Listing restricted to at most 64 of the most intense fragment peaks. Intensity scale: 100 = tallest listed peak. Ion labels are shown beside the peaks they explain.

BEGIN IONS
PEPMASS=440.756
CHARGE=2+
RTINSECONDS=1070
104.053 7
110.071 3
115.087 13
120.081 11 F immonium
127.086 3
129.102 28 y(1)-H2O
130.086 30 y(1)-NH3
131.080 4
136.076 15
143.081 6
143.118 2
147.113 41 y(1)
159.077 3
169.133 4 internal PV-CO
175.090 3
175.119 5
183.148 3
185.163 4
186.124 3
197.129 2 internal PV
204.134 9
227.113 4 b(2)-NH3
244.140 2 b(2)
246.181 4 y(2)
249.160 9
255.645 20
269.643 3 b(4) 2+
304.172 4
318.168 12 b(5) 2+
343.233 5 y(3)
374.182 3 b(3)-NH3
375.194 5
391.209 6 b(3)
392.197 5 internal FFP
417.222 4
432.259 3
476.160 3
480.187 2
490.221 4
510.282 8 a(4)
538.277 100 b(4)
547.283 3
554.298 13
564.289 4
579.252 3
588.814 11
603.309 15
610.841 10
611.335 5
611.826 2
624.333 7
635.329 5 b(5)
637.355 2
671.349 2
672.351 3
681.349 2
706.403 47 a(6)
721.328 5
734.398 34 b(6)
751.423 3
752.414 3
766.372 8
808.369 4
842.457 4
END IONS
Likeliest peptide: SRFFPVK
Match confidence: very strong
Modifications: none; Theoretical neutral mass: 879.4967 Da; Matched intensity: 59%; Cleavages seen: 5 of 6; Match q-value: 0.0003; Protein's organism: Akkermansia muciniphila; Neutral mass: 879.497 Da

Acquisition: The sample under study is from Akkermansia muciniphila ATCC BAA-835. Sample conditions: strain: MucT (ATCC BAA-835); material: cells; medium: basal medium; treatment: vehicle control; time: 21 h. Cleaved with trypsin. Data were collected with HCD fragmentation on Orbitrap Exploris 480.